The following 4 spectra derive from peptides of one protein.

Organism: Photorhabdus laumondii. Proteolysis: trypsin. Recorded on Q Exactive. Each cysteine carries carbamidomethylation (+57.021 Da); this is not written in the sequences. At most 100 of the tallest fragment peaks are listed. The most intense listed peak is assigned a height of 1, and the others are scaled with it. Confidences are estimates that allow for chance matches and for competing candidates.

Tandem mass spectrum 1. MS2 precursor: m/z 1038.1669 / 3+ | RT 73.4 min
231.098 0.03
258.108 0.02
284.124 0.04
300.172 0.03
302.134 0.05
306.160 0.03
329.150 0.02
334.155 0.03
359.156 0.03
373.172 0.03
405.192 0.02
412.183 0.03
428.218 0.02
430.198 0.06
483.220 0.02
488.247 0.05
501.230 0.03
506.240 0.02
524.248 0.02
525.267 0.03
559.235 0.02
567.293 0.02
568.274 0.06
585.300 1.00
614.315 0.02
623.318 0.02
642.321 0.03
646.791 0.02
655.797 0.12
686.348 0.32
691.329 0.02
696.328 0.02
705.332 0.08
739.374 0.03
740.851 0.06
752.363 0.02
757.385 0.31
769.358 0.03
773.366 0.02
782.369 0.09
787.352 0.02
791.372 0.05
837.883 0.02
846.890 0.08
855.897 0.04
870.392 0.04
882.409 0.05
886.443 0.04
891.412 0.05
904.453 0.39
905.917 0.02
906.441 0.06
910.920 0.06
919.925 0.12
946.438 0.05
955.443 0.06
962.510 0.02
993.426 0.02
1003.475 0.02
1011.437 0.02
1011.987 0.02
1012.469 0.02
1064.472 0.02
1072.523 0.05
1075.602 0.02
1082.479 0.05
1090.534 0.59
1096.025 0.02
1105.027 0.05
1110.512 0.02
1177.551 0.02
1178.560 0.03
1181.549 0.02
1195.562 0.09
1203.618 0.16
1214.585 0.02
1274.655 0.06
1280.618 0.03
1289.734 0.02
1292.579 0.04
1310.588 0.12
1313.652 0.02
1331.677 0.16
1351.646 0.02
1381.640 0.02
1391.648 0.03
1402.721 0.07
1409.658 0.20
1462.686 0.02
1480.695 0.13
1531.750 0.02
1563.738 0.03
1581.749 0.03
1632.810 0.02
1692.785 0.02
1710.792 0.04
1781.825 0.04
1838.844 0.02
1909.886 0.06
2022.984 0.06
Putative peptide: EATEQEVSHALDVATEAGAIWFATPPSER 95%
Labelled peaks: 488.247 is y4, 585.300 is y5 +P, 686.348 is y6 +T, 757.385 is y7 +A, 904.453 is y8 +F, 1090.534 is y9 +W, 1203.618 is y10 +I, 1274.655 is y11 +A, 1331.677 is y12 +G, 1402.721 is y13 +A, 1531.750 is y14 +E, 1632.810 is y15 +T, 302.134 is b3 +EAT, 559.235 is b5 +EQ, 787.352 is b7 +EV, 1011.437 is b9 +SH, 1082.479 is b10 +A, 1195.562 is b11 +L, 1310.588 is b12 +D, 655.797 is b12 2+, 1409.658 is b13 +V, 705.332 is b13 2+, 1480.695 is b14 +A, 740.851 is b14 2+, 1581.749 is b15 +T, 791.372 is b15 2+, 1710.792 is b16 +E, 855.897 is b16 2+, 1781.825 is b17 +A, 891.412 is b17 2+, 1838.844 is b18 +G, 919.925 is b18 2+, 1909.886 is b19 +A, 955.443 is b19 2+, 1011.987 is b20 2+ +I, 1105.027 is b21 2+ +W, 1178.560 is b22 2+ +F, 567.293 is y5-H2O, 568.274 is y5-NH3, 739.374 is y7-H2O, 886.443 is y8-H2O, 1072.523 is y9-H2O, 284.124 is b3-H2O, 993.426 is b9-H2O, 1064.472 is b10-H2O, 1177.551 is b11-H2O, 1292.579 is b12-H2O, 646.791 is b12-H2O 2+, 1391.648 is b13-H2O, 696.328 is b13-H2O 2+, 1462.686 is b14-H2O, 1563.738 is b15-H2O, 782.369 is b15-H2O 2+, 1692.785 is b16-H2O, 846.890 is b16-H2O 2+, 882.409 is b17-H2O 2+, 910.920 is b18-H2O 2+, 946.438 is b19-H2O 2+, 1003.475 is b20-NH3 2+, 1096.025 is b21-H2O 2+, 231.098 is internal TE, 258.108 is internal EQ, 300.172 is internal IW, 306.160 is internal WF-CO, 329.150 is internal EAGA, 334.155 is internal WF, 359.156 is internal TEQ, 373.172 is internal ATEA, 405.192 is internal WFA, 430.198 is internal ATEQ, 506.240 is internal WFAT

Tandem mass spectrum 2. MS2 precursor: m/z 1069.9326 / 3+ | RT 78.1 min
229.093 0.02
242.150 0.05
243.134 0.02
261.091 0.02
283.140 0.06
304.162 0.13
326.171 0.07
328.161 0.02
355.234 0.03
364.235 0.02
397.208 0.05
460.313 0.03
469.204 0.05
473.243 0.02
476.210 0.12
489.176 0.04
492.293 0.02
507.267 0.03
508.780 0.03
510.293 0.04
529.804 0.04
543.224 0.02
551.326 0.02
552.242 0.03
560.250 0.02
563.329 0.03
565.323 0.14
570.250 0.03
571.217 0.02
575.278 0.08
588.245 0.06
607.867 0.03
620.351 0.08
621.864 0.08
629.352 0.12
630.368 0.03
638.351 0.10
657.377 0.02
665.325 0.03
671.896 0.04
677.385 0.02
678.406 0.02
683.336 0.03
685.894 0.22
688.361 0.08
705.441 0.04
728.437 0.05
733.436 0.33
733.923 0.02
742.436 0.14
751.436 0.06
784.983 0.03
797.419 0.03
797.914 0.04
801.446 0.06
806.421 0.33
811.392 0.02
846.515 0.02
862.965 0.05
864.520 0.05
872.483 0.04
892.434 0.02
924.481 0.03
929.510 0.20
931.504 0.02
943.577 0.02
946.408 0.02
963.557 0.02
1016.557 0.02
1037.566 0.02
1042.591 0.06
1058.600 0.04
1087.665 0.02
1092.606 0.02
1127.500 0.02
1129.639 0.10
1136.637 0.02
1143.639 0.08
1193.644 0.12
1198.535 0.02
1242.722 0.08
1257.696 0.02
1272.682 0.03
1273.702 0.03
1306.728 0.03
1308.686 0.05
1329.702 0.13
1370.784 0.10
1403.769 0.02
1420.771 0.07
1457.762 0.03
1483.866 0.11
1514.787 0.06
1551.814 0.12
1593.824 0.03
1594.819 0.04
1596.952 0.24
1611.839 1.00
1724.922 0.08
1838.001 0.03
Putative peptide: ILHQAGIPLDALQLLPGQGETIGALLVGDER 99%
Labelled peaks: 304.162 is y2 +ER, 476.210 is y4 +GD, 575.278 is y5 +V, 688.361 is y6 +L, 801.446 is y7 +L, 872.483 is y8 +A, 929.510 is y9 +G, 1042.591 is y10 +I, 1143.639 is y11 +T, 1272.682 is y12 +E, 1329.702 is y13 +G, 1457.762 is y14 +Q, 1514.787 is y15 +G, 1611.839 is y16 +P, 806.421 is y16 2+, 1724.922 is y17 +L, 862.965 is y17 2+, 1838.001 is y18 +L, 364.235 is b3 +ILH, 492.293 is b4 +Q, 563.329 is b5 +A, 620.351 is b6 +G, 733.436 is b7 +I, 943.577 is b9 +PL, 1058.600 is b10 +D, 529.804 is b10 2+, 1129.639 is b11 +A, 565.323 is b11 2+, 1242.722 is b12 +L, 621.864 is b12 2+, 1370.784 is b13 +Q, 685.894 is b13 2+, 1483.866 is b14 +L, 742.436 is b14 2+, 1596.952 is b15 +L, 1593.824 is y16-H2O, 1594.819 is y16-NH3, 797.419 is y16-H2O 2+, 797.914 is y16-NH3 2+, 677.385 is b13-NH3 2+, 733.923 is b14-NH3 2+, 705.441 is a7, 242.150 is internal LQ, 283.140 is internal PGQ, 326.171 is internal PLD, 355.234 is internal LQL, 397.208 is internal PLDA, 469.204 is internal PGQGE, 510.293 is internal PLDAL, 570.250 is internal PGQGET, 638.351 is internal PLDALQ, 1273.702 is y12 iso1
Likely interfering peptide: MENNVMNITENEFLSLIK, 2+, precursor 1070.03. Ions: 261.091 is b2, 460.313 is y4, 489.176 is b4, 588.245 is b5, 946.408 is b8, 963.557 is y8, 1092.606 is y9, 1193.644 is y10, 1306.728 is y11, 1420.771 is y12, 1551.814 is y13

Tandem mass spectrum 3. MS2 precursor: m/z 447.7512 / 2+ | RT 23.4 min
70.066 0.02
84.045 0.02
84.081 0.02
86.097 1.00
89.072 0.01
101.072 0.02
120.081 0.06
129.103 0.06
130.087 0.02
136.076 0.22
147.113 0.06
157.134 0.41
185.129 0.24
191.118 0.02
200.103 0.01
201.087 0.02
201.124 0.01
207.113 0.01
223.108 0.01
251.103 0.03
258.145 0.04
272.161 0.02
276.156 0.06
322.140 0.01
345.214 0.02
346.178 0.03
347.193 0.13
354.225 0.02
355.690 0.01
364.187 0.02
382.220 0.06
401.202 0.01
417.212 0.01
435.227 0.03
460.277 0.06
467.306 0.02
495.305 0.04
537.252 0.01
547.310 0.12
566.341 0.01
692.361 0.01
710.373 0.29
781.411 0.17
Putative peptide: LAYSIAEK 99%
Labelled peaks: 147.113 is y1 +K, 276.156 is y2 +E, 347.193 is y3 +A, 460.277 is y4 +I, 547.310 is y5 +S, 710.373 is y6 +Y, 355.690 is y6 2+, 781.411 is y7 +A, 185.129 is b2 +LA, 435.227 is b4 +YS, 129.103 is y1-H2O, 130.087 is y1-NH3, 258.145 is y2-H2O, 692.361 is y6-H2O, 417.212 is b4-H2O, 157.134 is a2, 201.087 is internal AE, 201.124 is internal SI, 223.108 is internal YS-CO, 251.103 is internal YS, 272.161 is internal SIA, 322.140 is internal AYS, 346.178 is internal YSI-H2O, 364.187 is internal YSI, 401.202 is internal SIAE, 84.045 is Imm-E-H2O, 84.081 is Imm-K-NH3, 86.097 is Imm-L/I, 136.076 is Imm-Y

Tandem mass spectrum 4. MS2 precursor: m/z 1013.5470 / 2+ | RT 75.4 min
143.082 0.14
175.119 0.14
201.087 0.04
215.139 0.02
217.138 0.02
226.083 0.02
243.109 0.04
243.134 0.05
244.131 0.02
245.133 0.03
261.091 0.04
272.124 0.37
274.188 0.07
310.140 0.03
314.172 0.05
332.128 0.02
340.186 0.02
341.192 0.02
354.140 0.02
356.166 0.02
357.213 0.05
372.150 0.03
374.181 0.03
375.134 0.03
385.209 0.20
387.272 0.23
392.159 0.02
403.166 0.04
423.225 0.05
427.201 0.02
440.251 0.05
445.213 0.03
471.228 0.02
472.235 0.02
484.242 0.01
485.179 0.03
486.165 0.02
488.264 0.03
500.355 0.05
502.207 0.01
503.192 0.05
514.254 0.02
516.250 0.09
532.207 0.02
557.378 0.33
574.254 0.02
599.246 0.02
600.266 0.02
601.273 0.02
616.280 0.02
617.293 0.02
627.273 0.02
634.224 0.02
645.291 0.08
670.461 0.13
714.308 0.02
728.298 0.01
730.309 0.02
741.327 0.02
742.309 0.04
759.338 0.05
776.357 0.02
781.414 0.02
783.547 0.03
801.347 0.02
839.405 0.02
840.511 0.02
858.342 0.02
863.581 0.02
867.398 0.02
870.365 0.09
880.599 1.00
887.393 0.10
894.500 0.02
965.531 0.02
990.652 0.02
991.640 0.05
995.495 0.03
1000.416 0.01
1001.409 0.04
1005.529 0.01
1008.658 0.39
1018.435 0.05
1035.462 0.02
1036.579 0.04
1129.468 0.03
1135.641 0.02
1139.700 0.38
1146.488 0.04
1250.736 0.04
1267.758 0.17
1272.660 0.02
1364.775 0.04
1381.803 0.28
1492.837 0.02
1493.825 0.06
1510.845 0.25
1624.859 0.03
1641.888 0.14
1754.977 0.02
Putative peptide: AAELMENQMQPLLGILVR 99%
Labelled peaks: 175.119 is y1 +R, 274.188 is y2 +V, 387.272 is y3 +L, 500.355 is y4 +I, 557.378 is y5 +G, 670.461 is y6 +L, 783.547 is y7 +L, 880.599 is y8 +P, 1008.658 is y9 +Q, 1139.700 is y10 +M, 1267.758 is y11 +Q, 1381.803 is y12 +N, 1510.845 is y13 +E, 1641.888 is y14 +M, 1754.977 is y15 +L, 143.082 is b2 +AA, 272.124 is b3 +E, 385.209 is b4 +L, 516.250 is b5 +M, 645.291 is b6 +E, 759.338 is b7 +N, 887.393 is b8 +Q, 1018.435 is b9 +M, 1146.488 is b10 +Q, 991.640 is y9-NH3, 1250.736 is y11-NH3, 1364.775 is y12-NH3, 1492.837 is y13-H2O, 1493.825 is y13-NH3, 1624.859 is y14-NH3, 741.327 is b7-H2O, 742.309 is b7-NH3, 870.365 is b8-NH3, 1000.416 is b9-H2O, 1001.409 is b9-NH3, 1129.468 is b10-NH3, 244.131 is a3, 357.213 is a4, 617.293 is a6, 201.087 is internal AE, 215.139 is internal EL-CO, 217.138 is internal LM-CO, 243.109 is internal NQ, 243.134 is internal EL, 245.133 is internal LM, 261.091 is internal ME, 314.172 is internal AEL, 354.140 is internal ENQ-H2O, 356.166 is internal ELM-H2O, 372.150 is internal ENQ, 374.181 is internal ELM, 375.134 is internal MEN, 445.213 is internal AELM, 502.207 is internal NQMQ, 503.192 is internal MENQ

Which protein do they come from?
Bifunctional protein PutA (putA, A0A6L9JJ78).

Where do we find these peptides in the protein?
LAYSIAEK (127-134), EATEQEVSHALDVATEAGAIWFATPPSER (682-710), AAELMENQMQPLLGILVR (717-734), ILHQAGIPLDALQLLPGQGETIGALLVGDER (821-851).

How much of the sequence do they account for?
The peptides include 86 of the 1326 residues of the protein (6%).